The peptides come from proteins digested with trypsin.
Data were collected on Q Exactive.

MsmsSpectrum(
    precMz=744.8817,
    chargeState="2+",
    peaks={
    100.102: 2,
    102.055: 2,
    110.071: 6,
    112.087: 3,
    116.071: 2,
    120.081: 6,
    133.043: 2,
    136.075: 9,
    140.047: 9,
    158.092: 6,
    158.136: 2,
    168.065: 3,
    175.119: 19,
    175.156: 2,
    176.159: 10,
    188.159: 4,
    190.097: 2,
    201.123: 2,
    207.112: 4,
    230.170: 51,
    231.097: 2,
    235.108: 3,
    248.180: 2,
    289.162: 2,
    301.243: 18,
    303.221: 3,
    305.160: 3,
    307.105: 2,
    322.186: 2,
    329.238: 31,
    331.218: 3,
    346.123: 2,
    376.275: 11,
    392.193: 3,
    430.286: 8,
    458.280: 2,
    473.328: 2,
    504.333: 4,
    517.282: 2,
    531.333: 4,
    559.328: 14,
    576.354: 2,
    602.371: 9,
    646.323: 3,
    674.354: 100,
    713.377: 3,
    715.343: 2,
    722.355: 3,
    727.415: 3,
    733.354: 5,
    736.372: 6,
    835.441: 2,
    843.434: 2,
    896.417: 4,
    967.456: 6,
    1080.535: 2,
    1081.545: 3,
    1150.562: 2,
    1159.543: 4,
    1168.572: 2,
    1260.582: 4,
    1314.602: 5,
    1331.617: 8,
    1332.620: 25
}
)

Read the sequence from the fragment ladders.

Precursor m/z 744.8817, charge 2+, neutral mass 1487.749 Da.

y ladder (C-terminus first), start = water + proton (19.018):
y1 175.119: +156.101 = R
y2 322.186: +147.067 = F
y(n) 843.434: +521.248 = an unassigned stretch
Delta mass, final y ion to intact peptide (MH+): 645.32 = an unassigned stretch

b series (read from the N-terminus; start 1.007, a proton):
b1 331.218: +330.211 = T with the terminal +229.16
b(n) 517.282: +186.064 = a mass that would fit W, or A + D, or E + G
b(n) 646.323: +129.041 = E
b(n) 733.354: +87.031 = S
b(n) 896.417: +163.063 = Y
b(n) 967.456: +71.039 = A
b(n) 1080.535: +113.079 = L/I
Remaining mass between the last b ion and MH+ - H2O: 390.21 = an unassigned stretch

Joining the ladders at b 1080.535 and y 322.186: 87.04 = S

Partial sequence: [TMT6plex]-T[gap 186.064]ESYALSFR. Mass does not tell L from I, so L stands for either.

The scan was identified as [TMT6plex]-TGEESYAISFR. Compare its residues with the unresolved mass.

- GE: calculated 186.064, observed 186.064
The peptide's calculated mass is 1487.746 Da.

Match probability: 0.99
Identified fragments: 230.170: cleaved tag, 175.119: y(1), 136.075: imm. Y, 120.081: imm. F, 736.372: p-NH3^2, 158.092: y(1)-NH3, 967.456: b(7), 733.354: b(5), 896.417: b(6), 112.087: imm. R-NH3, 331.218: b(1), 305.160: y(2)-NH3, 646.323: b(4), 392.193: y(3)-NH3, 303.221: a(1), 715.343: b(5)-H2O, 102.055: imm. E, 843.434: y(7), 322.186: y(2), 517.282: b(3), 1080.535: b(8)